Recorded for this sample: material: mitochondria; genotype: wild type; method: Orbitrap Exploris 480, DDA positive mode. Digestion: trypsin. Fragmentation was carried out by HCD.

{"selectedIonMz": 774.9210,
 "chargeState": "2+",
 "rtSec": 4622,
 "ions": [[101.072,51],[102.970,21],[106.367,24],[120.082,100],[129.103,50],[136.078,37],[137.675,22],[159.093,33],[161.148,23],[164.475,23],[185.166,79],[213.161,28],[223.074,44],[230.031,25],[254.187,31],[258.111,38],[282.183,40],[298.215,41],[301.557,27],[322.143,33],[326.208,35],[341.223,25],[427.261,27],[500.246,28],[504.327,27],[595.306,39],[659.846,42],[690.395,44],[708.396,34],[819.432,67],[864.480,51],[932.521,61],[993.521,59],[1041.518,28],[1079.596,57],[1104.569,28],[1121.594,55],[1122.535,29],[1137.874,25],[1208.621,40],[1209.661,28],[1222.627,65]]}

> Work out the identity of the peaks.
y4 = 504.327, y6 = 690.395, y7 = 819.432, y8 = 932.521, y9 = 1079.596, y10 = 1208.621, b2 = 213.161, b3 = 341.223, y1-H2O = 129.103, y11-H2O++ = 659.846, a2 = 185.166, imm(Q) = 101.072, imm(F) = 120.082

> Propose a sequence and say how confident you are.
VLQEFIEGELLMK
Match probability: 99%

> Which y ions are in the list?
y4, y6, y7, y8, y9 and y10.

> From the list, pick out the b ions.
b2 and b3.

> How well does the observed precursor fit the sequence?
m/z (calc) = 774.9207; error = +0.3 ppm.

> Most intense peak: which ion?
m/z: 120.082 | Ion: imm(F) | Description: the immonium ion of phenylalanine